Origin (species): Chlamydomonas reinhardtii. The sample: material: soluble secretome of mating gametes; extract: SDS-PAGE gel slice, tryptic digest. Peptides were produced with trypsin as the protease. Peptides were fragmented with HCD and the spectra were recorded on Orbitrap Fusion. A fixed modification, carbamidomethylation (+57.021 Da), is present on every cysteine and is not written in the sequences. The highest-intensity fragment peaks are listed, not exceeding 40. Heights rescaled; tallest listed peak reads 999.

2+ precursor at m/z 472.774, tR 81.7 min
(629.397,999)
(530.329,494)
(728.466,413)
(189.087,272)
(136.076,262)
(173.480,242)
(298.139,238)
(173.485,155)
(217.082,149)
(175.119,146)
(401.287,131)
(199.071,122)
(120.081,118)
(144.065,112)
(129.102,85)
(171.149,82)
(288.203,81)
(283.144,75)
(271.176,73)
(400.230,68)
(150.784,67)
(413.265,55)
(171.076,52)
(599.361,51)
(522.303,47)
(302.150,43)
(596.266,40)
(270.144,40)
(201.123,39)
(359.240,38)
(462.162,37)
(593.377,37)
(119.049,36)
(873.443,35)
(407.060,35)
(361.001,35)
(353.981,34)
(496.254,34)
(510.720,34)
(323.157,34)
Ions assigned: y1 = 175.119, y2 = 288.203, y3 = 401.287, y4 = 530.329, y5 = 629.397, y6 = 728.466, b2 = 217.082, y2-NH3 = 271.176, b2-H2O = 199.071, b3-H2O = 298.139, a2 = 189.087, int TV = 201.123
Hits:
  DTVVELLR: 99%
Monoisotopic mass: 943.5338 Da | Bonds covered: 6 of 7 | Protein: Aminotransferase class I/classII large domain-containing protein (CHLRE_06g306400v5, A0A2K3DRG3) | Position in protein: 190-197 | Observed mass: 943.533 Da